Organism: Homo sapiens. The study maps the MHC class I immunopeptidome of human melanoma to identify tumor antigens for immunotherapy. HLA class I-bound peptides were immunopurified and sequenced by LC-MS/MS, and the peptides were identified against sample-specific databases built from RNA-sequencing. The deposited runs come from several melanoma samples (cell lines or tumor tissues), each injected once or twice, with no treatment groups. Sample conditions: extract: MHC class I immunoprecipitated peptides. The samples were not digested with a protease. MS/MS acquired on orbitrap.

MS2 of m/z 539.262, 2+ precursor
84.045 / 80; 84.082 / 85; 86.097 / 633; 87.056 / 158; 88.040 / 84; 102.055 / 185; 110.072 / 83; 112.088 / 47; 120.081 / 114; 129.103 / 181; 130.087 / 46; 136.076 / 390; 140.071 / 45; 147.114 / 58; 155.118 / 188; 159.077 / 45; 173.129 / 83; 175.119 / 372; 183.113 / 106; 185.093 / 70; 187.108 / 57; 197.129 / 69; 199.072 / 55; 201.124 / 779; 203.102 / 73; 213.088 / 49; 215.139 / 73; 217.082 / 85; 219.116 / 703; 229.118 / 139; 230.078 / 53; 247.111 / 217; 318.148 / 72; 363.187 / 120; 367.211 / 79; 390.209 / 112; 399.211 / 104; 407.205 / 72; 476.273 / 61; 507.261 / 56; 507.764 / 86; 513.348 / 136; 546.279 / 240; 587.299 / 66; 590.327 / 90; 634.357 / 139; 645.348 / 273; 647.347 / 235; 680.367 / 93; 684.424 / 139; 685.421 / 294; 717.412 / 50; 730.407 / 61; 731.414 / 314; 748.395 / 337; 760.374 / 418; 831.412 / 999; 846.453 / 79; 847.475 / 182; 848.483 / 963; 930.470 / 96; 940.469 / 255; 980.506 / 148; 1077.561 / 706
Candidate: M[+15.9949]VADVFSHR
Confidence in the match: 99%
Lower-ranked matches: none found
Mods: oxidation on M1
Chemical formula: C46H72N14O14S
Calculated mass: 1076.5073 Da
Cleavages seen: 6 of 8
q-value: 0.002
Protein's organism: Homo sapiens
Precursor neutral mass: 1076.509 Da
Order not shown by the fragments: M1-V2, S7-H8
Explained peaks: 175.119 (y1), 399.211 (y3), 546.279 (y4), 645.348 (y5), 760.374 (y6), 831.412 (y7), 247.111 (b2), 318.148 (b3), 407.205 (y7-H2O^2), 183.113 (b2-CH4SO), 219.116 (a2), 507.261 (precursor-CH4SO^2), 88.040 (immonium D), 110.072 (immonium H), 112.088 (immonium R-NH3), 120.081 (immonium F)